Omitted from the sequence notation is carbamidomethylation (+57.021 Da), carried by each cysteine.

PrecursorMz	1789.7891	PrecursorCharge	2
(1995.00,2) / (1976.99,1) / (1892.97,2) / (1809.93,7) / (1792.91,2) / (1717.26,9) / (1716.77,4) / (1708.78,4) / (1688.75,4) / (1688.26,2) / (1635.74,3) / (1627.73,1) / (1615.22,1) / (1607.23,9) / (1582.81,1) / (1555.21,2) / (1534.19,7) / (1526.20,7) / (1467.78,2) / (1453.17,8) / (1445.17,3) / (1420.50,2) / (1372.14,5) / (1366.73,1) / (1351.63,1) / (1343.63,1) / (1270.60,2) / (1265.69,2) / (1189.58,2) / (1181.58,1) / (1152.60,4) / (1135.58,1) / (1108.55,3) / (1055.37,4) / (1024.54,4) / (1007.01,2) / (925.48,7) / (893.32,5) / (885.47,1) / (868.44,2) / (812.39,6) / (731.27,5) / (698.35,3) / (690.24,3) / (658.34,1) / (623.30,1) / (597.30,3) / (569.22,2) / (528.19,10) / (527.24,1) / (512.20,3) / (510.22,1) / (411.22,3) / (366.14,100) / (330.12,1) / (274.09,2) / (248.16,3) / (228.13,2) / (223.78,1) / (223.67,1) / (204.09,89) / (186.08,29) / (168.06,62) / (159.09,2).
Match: LN[Glycan:HexNAc4Hex5Fuc1]DTTLQVLNTWYTK - very likely
Modified residues: an N-glycan of composition HexNAc4Hex5Fuc1 on N2
Calculated monoisotopic mass: 3577.5704 Da
Mass error: -1.9 ppm
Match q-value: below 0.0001
Measured neutral mass: 3577.564 Da
Order taken from the database: L1-N2, T14-K15
Identified fragments: 248.16 -> y(2), 411.22 -> y(3), 597.30 -> y(4), 698.35 -> y(5), 812.39 -> y(6), 925.48 -> y(7), 1024.54 -> y(8), 1152.60 -> y(9), 1265.69 -> y(10), 1366.73 -> y(11), 1467.78 -> y(12), 1582.81 -> y(13), 228.13 -> b(2), 658.34 -> b(6), 885.47 -> b(8), 1135.58 -> y(9)-NH3, 527.24 -> b(5)-H2O, 868.44 -> b(8)-NH3, 168.06 -> ox HexNAc-2H2O, 186.08 -> ox HexNAc-H2O, 204.09 -> ox HexNAc, 366.14 -> ox HexHexNAc, 512.20 -> ox HexHexNAcFuc, 528.19 -> ox Hex2HexNAc, 1007.01 -> Y1^2, 1108.55 -> Y2^2, 1181.58 -> Y2+Fuc^2, 1189.58 -> Y3^2, 1270.60 -> Y4^2, 1351.63 -> Y5^2, 1809.93 -> Y0, 159.09 -> imm W

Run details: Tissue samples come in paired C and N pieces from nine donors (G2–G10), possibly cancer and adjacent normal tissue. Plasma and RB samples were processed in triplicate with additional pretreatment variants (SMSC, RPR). Cleaved with trypsin. Precursors were fragmented using HCD.